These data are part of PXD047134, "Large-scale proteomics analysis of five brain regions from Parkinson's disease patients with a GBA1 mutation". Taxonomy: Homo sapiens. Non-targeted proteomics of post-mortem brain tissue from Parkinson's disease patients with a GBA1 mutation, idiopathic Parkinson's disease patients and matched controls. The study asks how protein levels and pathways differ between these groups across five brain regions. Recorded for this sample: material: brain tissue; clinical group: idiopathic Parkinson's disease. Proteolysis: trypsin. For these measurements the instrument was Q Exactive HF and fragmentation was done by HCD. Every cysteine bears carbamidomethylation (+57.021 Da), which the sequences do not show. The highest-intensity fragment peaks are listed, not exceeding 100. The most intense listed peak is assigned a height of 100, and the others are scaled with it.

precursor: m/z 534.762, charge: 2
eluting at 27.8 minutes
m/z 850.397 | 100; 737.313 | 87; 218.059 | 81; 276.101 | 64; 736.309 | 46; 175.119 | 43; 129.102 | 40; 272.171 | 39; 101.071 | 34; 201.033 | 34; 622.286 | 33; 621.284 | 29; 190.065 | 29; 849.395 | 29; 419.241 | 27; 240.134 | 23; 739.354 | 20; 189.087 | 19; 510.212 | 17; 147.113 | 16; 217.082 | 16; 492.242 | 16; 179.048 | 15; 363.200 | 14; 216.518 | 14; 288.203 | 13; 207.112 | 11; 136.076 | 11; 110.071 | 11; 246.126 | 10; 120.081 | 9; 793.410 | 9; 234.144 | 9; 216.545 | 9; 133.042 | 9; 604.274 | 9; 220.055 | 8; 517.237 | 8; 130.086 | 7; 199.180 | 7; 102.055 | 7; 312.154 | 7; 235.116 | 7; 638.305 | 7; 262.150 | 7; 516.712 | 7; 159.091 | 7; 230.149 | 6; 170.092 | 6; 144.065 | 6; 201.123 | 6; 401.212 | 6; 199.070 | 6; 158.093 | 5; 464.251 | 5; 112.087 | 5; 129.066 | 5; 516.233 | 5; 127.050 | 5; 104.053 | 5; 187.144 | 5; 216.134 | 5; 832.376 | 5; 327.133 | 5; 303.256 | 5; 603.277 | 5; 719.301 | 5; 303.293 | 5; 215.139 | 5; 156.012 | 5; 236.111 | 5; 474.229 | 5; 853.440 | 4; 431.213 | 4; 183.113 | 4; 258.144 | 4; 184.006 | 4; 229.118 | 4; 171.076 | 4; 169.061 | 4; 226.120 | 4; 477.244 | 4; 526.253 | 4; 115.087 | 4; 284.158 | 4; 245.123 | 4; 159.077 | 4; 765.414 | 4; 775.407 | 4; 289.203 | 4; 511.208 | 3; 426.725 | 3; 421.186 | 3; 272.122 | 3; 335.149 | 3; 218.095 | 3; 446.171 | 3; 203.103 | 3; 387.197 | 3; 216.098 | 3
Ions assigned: 179.048 y_1 | 276.101 y_2 | 510.212 y_4 | 638.305 y_5 | 739.354 y_6 | 426.725 y_7^2 | 477.244 y_8^2 | 217.082 b_2 | 431.213 b_4 | 793.410 b_7 | 621.284 y_5-NH3 | 199.070 b_2-H2O | 312.154 b_3-H2O | 775.407 b_7-H2O | 189.087 a_2 | 526.253 prec-NH3^2 | 110.071 imm H | 133.042 imm C(cam)
Top hit: DTLTKPHPC, probability 0.99
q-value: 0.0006
Neutral mass: 1067.509 Da
Termini: one end was not made by the enzyme